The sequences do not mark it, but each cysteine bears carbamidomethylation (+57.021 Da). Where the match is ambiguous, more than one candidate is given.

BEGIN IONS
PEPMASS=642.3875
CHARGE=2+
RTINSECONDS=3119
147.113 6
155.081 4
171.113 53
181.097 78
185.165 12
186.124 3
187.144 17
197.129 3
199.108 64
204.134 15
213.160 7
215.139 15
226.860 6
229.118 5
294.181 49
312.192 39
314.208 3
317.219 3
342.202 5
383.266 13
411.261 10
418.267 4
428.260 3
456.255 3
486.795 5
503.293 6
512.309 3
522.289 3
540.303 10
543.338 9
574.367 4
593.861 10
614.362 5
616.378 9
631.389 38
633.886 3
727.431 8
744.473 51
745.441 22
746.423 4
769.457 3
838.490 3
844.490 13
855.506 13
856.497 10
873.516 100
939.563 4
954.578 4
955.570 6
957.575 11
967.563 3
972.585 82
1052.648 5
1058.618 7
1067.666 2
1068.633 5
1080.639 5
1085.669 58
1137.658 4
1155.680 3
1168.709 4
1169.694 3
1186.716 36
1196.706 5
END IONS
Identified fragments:
147.113 → y1 +K
204.134 → y2 +G
317.219 → y3 +L
418.267 → y4 +T
574.367 → y5 +R
631.389 → y6 +G
744.473 → y7 +I
873.516 → y8 +E
972.585 → y9 +V
486.795 → y9²⁺
1085.669 → y10 +L
543.338 → y10²⁺
1186.716 → y11 +T
593.861 → y11²⁺
199.108 → b2 +PT
312.192 → b3 +L
411.261 → b4 +V
540.303 → b5 +E
967.563 → b9
1080.639 → b10 +L
1137.658 → b11 +G
186.124 → y2-H2O
614.362 → y6-NH3
855.506 → y8-H2O
856.497 → y8-NH3
428.260 → y8-H2O²⁺
954.578 → y9-H2O
1067.666 → y10-H2O
1068.633 → y10-NH3
1168.709 → y11-H2O
1169.694 → y11-NH3
181.097 → b2-H2O
294.181 → b3-H2O
522.289 → b5-H2O
171.113 → a2
383.266 → a4
512.309 → a5
939.563 → a9
1052.648 → a10
185.165 → internal LV-CO
187.144 → internal TL-CO
197.129 → internal TL-H2O
213.160 → internal LV
215.139 → internal TL
229.118 → internal VE
314.208 → internal TLV
342.202 → internal LVE
456.255 → internal EIGR
Top hit: PTLVEIGRTLGK (confidence 99%)
Modified residues: none
Calculated monoisotopic mass: 1282.7609 Da
Bond coverage: 11 of 11
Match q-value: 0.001
Source protein: Albumin (ALB, P35747)
Protein positions: 444-455
Termini: one end was not made by the enzyme
Stretches of unproven order: none

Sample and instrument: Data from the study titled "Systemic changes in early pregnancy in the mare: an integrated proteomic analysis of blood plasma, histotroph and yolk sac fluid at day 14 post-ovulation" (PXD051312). Taxon: Equus caballus. Sample conditions: health: non-pregnant; time: day 14 post-ovulation. The protein sample was treated with trypsin for digestion. Fragmentation was done with HCD.